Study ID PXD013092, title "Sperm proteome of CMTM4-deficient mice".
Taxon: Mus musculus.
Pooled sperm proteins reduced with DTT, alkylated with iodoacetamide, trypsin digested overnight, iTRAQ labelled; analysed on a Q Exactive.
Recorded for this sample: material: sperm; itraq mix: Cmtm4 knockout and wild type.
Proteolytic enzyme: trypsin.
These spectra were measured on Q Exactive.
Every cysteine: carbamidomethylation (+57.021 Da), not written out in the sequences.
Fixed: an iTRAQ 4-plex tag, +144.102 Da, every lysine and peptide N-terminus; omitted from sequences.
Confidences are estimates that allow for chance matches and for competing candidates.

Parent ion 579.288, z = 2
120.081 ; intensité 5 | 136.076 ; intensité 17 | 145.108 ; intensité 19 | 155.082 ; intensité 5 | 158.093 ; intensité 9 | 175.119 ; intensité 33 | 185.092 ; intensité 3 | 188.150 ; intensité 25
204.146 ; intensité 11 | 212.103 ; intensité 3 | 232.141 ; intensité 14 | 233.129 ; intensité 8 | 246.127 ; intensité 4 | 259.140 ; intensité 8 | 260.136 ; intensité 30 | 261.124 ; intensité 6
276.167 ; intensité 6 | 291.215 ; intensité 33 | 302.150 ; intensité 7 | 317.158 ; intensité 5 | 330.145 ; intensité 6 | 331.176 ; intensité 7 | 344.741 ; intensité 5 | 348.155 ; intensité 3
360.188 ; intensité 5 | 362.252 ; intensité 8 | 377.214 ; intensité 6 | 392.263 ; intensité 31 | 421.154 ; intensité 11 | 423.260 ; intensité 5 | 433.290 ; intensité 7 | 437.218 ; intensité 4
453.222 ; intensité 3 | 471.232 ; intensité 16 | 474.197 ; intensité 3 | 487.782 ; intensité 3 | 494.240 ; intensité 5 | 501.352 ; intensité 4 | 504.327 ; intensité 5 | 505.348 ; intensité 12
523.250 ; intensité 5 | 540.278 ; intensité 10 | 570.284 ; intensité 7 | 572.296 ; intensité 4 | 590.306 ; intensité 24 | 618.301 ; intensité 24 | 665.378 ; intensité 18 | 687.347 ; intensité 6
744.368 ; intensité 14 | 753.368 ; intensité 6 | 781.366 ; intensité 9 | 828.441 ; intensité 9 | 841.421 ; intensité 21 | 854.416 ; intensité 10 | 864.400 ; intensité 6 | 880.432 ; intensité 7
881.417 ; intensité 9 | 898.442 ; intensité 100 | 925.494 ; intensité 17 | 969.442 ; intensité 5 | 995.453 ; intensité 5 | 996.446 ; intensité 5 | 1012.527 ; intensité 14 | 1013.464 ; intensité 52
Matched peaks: y1 +R 175.119, y2 +T 276.167, y3 +T 377.214, y4 +Y 540.278, y5 +F 687.347, y6 +G 744.368, y7 +P 841.421, y8 +G 898.442, b1 +D 260.136, b2 +G 317.158, b4 +PG 471.232, b5 +F 618.301, b6 +Y 781.366, y1-NH3 158.093, y2-NH3 259.140, y3-NH3 360.188, y4-NH3 523.250, y8-H2O 880.432, y8-NH3 881.417, b4-H2O 453.222, b7-H2O 864.400, a1 232.141, a5 590.306, a6 753.368, precursor-H2O^2+ 570.284, internal-GP 155.082, internal-GPG 212.103, internal-PGF 302.150, imm F 120.081, imm Y 136.076, cleaved tag 145.108
Sequences that fit:
1. DGPGFYTTR | very strong
Molecular formula: C49[13C]3H76N13[15N]O16
Calculated monoisotopic mass: 1156.5635 Da
Protein: Trifunctional enzyme subunit alpha, mitochondrial (Hadha, Q8BMS1)
Protein positions: 541-549
Organism: Mus musculus
Precursor neutral mass: 1156.561 Da